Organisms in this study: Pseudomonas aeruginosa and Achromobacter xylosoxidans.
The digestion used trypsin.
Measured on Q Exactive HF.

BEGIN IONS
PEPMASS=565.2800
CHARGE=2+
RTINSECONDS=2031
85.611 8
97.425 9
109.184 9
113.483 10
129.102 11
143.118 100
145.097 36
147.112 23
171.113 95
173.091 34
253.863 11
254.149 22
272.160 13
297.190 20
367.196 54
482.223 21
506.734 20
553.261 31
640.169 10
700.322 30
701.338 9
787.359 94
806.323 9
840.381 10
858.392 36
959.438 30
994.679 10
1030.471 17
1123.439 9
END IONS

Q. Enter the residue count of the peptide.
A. Number of residues: 11.

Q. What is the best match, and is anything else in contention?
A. VATASFADGYK (99%)

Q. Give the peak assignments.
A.
129.102: y1-18
143.118: a2
145.097: internal AT-28
147.112: y1
171.113: b2
173.091: internal AT
254.149: b3-18
272.160: b3
367.196: y3
482.223: y4
506.734: y10-18^2
553.261: y5
700.322: y6
787.359: y7
840.381: y8-18
858.392: y8
959.438: y9
1030.471: y10

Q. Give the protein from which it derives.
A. A-type flagellar hook-associated protein 2 (fliD, O33421, Pseudomonas aeruginosa), residues 111 to 121; number of other genes with the same peptide: 1.